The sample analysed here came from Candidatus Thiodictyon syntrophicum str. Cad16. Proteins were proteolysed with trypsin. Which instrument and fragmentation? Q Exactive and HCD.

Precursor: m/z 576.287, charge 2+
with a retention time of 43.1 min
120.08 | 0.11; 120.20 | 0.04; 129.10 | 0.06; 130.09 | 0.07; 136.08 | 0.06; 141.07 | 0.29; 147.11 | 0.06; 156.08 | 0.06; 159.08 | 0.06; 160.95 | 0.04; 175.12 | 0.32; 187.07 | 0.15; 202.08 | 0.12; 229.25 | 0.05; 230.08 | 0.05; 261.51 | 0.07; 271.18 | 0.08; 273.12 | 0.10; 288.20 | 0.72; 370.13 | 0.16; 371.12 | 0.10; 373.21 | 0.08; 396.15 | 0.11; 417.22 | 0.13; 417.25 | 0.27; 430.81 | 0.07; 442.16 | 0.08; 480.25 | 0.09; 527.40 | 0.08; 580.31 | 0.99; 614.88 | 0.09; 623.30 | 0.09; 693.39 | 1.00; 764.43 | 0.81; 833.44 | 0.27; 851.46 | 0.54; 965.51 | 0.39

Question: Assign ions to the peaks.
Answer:
| m/z | ion |
|---|---|
| 136.08 | imm Y |
| 159.08 | a2+ |
| 175.12 | y1+ |
| 187.07 | b2+ |
| 202.08 | internal NS |
| 230.08 | internal DN |
| 271.18 | y2-NH3+ |
| 273.12 | a3+ |
| 288.20 | y2+ |
| 370.13 | b4-H2O+ |
| 371.12 | b4-NH3+ |
| 417.25 | y3+ |
| 442.16 | b5-NH3+ |
| 580.31 | y4+ |
| 693.39 | y5+ |
| 764.43 | y6+ |
| 833.44 | y7-H2O+ |
| 851.46 | y7+ |
| 965.51 | y8+ |

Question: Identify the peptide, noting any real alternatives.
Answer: ADNSALYEIR [0.99]

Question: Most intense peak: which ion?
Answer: The annotation at m/z 693.39 is y5+, which stands for the last 5 residues (LYEIR), charge 1+.

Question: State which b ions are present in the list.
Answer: b2.